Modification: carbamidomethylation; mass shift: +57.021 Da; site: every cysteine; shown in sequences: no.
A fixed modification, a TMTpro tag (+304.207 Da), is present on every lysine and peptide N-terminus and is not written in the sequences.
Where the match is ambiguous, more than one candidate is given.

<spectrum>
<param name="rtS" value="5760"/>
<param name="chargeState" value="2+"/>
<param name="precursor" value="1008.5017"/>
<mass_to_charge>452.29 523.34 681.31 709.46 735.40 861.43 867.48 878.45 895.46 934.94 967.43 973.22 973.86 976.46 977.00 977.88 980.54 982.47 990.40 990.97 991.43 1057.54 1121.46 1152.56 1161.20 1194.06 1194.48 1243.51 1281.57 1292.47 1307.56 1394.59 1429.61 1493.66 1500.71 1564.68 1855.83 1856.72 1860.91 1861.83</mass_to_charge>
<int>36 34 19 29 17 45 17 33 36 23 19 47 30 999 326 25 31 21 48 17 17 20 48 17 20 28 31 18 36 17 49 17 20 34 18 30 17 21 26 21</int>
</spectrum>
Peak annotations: [(735.40, "y7"), (1121.46, "y11"), (1307.56, "y12"), (1493.66, "y13"), (1564.68, "y14"), (452.29, "b1"), (523.34, "b2"), (709.46, "b3"), (895.46, "b4"), (1152.56, "b7"), (1281.57, "b8"), (1394.59, "b9"), (976.46, "y9-17"), (878.45, "b4-17"), (867.48, "a4")]
Suggested sequence: FAWWGAEELGM(+15.99)VGSR (confidence 99%)
Modifications: oxidation on M11; Formula: C86[13C]7H135N21[15N]2O25S; Calculated mass: 2014.9896 Da; Bonds covered: 7 of 14; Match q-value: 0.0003; Source protein: Aminopeptidase Y (Arg, Lys, Leu preference) (KY5_6276c, A0A291QII5); Protein positions: 169-183; Protein's organism: Streptomyces formicae; Residues whose order the peaks leave open: G5-E7, G10-R15

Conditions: The biological material was derived from Streptomyces formicae. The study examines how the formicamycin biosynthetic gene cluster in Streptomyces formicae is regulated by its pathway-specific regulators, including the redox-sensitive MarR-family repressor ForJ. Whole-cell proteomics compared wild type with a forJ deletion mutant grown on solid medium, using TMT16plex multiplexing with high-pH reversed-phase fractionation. Recorded for this sample: material: whole-cell biomass; medium: SFM agar; time: 5 days growth. The proteins had been digested by trypsin. Which instrument and fragmentation? Orbitrap Eclipse and CID. Fragment masses are of low resolution, good to about 0.5 m/z.